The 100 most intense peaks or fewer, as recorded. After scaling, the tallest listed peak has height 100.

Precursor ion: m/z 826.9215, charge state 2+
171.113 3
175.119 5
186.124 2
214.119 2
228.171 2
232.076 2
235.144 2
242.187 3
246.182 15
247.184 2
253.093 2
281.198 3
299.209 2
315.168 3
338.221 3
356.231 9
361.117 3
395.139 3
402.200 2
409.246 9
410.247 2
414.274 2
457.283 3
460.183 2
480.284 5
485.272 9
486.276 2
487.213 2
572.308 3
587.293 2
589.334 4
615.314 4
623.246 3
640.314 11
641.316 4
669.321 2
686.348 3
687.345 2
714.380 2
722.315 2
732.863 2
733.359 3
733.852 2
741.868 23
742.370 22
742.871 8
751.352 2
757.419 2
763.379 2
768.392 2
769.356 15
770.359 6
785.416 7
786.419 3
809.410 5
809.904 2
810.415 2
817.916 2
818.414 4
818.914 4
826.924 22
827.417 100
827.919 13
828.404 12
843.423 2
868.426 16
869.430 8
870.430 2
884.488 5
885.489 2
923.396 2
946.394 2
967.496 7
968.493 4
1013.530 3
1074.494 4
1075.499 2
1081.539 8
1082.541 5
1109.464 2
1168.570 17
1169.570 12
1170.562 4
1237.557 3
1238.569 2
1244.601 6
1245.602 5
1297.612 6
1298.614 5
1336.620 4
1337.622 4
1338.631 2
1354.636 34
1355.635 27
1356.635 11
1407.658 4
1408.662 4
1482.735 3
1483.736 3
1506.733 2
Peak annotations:
246.18: y_2
409.25: y_3
480.28: y_4
640.31: y_5
769.36: y_6
868.43: y_7
967.50: y_8
1081.54: y_9
1168.57: y_10
1297.61: y_11
1354.64: y_12
1482.74: y_13
741.87: y_13²⁺
171.11: b_2
299.21: b_3
356.23: b_4
485.27: b_5
572.31: b_6
686.35: b_7
785.42: b_8
884.49: b_9
1013.53: b_10
1244.60: b_12
1407.66: b_13
1506.73: b_14
228.17: y_2-H2O
751.35: y_6-H2O
1336.62: y_12-H2O
732.86: y_13-H2O²⁺
733.36: y_13-NH3²⁺
281.20: b_3-H2O
338.22: b_4-H2O
669.32: b_7-NH3
768.39: b_8-NH3
757.42: a_8
817.92: prec-H2O²⁺
818.41: prec-NH3²⁺
826.92: prec²⁺
186.12: internal KG
214.12: internal NV
232.08: internal C[+57.0215]A
242.19: internal LK
315.17: internal KGE
361.12: internal EC[+57.0215]A
395.14: internal C[+57.0215]AY
402.20: internal KGES
247.18: y_2 M+1
410.25: y_3 M+1
486.28: b_5 M+1
641.32: y_5 M+1
687.35: b_7 M+1
742.37: y_13²⁺ M+1
742.87: y_13²⁺ M+2
770.36: y_6 M+1
786.42: b_8 M+1
818.91: prec-NH3²⁺ M+1
869.43: y_7 M+1
870.43: y_7 M+2
885.49: b_9 M+1
968.49: y_8 M+1
1082.54: y_9 M+1
1169.57: y_10 M+1
1245.60: b_12 M+1
1298.61: y_11 M+1
1337.62: y_12-H2O M+1
1338.63: y_12-H2O M+2
1355.64: y_12 M+1
1356.64: y_12 M+2
1408.66: b_13 M+1
1483.74: y_13 M+1
Sequence: GLKGESNVVEC[+57.0215]AYVK, 99%
PTMs: carbamidomethylation on C11
Elemental formula: C71H117N19O24S
Monoisotopic mass: 1651.8240 Da
Error: +2.7 ppm
Share of listed intensity explained: 70%
Bond coverage: 13 of 14

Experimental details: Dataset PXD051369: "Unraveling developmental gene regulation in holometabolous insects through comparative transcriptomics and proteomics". The sample was sourced from Bombyx mori. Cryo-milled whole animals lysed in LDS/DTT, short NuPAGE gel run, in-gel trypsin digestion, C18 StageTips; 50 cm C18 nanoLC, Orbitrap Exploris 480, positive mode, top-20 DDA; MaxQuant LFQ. Sample conditions: material: whole animal; time: pupa, day 3 post-pupation; stage: pupa. Peptides were produced with trypsin as the protease. Fragmentation by HCD; spectra measured on Orbitrap Exploris 480.